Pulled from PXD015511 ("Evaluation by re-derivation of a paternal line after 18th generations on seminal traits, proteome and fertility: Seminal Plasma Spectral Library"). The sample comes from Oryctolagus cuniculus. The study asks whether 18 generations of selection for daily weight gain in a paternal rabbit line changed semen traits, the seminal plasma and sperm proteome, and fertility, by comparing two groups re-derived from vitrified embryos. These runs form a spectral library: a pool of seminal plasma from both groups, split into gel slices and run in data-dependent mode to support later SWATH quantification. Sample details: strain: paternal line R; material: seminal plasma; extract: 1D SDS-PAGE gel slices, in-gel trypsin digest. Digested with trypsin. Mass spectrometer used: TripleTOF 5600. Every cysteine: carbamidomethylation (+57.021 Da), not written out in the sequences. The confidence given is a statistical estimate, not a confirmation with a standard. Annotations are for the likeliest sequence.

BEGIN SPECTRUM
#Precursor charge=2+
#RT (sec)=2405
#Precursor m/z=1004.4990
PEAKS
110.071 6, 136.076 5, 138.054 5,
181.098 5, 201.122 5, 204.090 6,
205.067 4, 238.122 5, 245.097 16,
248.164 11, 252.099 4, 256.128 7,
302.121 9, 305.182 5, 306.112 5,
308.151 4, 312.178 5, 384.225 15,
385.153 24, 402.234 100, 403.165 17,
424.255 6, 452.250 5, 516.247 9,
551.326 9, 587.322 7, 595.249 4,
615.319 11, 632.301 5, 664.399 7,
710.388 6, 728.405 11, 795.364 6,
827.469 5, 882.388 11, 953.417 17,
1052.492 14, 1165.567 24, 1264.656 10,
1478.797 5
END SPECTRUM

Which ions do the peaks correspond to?
y2 +TK (248.164), y3 +G (305.182), y4 +P (402.234), y6 +DD (632.301), y7 +Y (795.364), y8 +S (882.388), y9 +A (953.417), y10 +V (1052.492), y11 +L (1165.567), y12 +V (1264.656), y14 +TL (1478.797), y4-H2O (384.225), a2 (201.122), internal M[+15.9949]G (205.067), internal PM[+15.9949] (245.097), internal PGT (256.128), internal PM[+15.9949]G (302.121), internal M[+15.9949]GT (306.112), internal PM[+15.9949]GT (403.165), internal PM[+15.9949]GTL (516.247), internal PM[+15.9949]GTLV (615.319), imm Y (136.076)

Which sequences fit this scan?
* EVPM[+15.9949]GTLVLVASYDDPGTK	99%

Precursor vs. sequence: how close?
Calculation gives m/z 1004.5008, hence an error of -1.8 ppm.

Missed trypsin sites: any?
No missed cleavages.

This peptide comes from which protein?
FAM3 metabolism regulating signaling molecule D (FAM3D, G1SI97), residues 134 to 152.